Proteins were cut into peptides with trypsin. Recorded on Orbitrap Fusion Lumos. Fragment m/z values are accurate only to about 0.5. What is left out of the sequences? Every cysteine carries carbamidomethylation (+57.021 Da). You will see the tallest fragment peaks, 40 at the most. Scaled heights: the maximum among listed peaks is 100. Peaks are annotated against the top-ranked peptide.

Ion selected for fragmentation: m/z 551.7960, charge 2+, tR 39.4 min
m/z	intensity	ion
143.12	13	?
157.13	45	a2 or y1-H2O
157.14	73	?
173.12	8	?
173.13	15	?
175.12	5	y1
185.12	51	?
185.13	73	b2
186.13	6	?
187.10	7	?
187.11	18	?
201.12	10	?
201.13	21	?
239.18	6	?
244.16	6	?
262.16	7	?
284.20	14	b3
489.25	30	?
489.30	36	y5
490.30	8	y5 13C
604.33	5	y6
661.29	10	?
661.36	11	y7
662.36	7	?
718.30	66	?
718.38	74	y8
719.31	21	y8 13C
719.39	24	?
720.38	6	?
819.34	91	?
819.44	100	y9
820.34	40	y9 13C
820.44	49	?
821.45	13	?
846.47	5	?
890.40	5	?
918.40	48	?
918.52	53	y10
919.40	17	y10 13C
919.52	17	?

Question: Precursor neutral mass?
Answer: 1101.577 Da; that is (m/z − 1.00728) times 2.

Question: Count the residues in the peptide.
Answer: Length: 12 residues.

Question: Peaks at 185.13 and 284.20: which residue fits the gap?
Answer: The peaks are 99.07 apart, matching valine (V) with residue mass 99.07.

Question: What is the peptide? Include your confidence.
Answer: AIVTGGDSGIGR
Probability: 99%

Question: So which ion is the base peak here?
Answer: The ion observed at m/z 819.44 is y9. It represents the last 9 residues (TGGDSGIGR), charge 1+.

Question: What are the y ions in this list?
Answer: y1, y5, y6, y7, y8, y9 and y10.

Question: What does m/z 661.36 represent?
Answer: m/z 661.36: y7, the last 7 residues (GDSGIGR), charge 1+.

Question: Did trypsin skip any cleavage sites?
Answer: No missed sites.